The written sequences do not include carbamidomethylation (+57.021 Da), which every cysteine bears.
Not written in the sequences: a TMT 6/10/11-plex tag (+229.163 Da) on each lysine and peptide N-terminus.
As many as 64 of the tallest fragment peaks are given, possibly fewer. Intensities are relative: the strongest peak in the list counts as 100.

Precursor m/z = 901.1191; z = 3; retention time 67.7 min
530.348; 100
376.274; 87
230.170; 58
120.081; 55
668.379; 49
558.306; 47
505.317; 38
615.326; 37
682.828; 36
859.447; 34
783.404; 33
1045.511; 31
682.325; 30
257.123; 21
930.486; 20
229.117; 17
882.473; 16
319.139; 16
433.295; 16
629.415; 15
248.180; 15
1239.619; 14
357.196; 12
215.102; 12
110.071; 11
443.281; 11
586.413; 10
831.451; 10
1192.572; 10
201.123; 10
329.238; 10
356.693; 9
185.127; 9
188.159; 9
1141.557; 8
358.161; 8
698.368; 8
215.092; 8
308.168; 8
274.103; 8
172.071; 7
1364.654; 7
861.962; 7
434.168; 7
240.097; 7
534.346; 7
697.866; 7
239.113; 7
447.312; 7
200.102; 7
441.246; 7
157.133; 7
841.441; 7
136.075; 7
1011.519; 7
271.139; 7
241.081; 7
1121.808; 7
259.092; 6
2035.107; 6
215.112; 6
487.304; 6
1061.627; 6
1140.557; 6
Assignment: VNDGPFADFNGVVEEVDYEK, 99%
Modifications: only the fixed ones | Elemental formula: C116[13C]8H183N25[15N]2O40 | Calculated mass: 2700.3325 Da | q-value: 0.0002 | Measured neutral mass: 2700.335 Da | Stretches of unproven order: P5-F6, G11-V12
Peak annotations: 120.081 [imm. F], 136.075 [imm. Y], 172.071 [int. NG], 201.123 [int. VE-CO], 215.102 [int. VD], 229.117 [int. VE], 230.170 [intact tag], 241.081 [int. EE-H2O], 259.092 [int. EE], 271.139 [int. NGV], 319.139 [int. FNG], 329.238 [b1], 358.161 [int. VEE], 376.274 [y1], 434.168 [int. DFNG], 443.281 [b2], 487.304 [y2-H2O], 505.317 [y2], 558.306 [b3], 615.326 [b4], 668.379 [y3], 698.368 [y10++], 783.404 [y4], 831.451 [a6], 841.441 [b6-H2O], 859.447 [b6], 882.473 [y5], 930.486 [b7], 1011.519 [y6], 1045.511 [b8], 1140.557 [y7], 1141.557 [y7 M+1], 1192.572 [b9], 1239.619 [y8]

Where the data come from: The digestion used trypsin.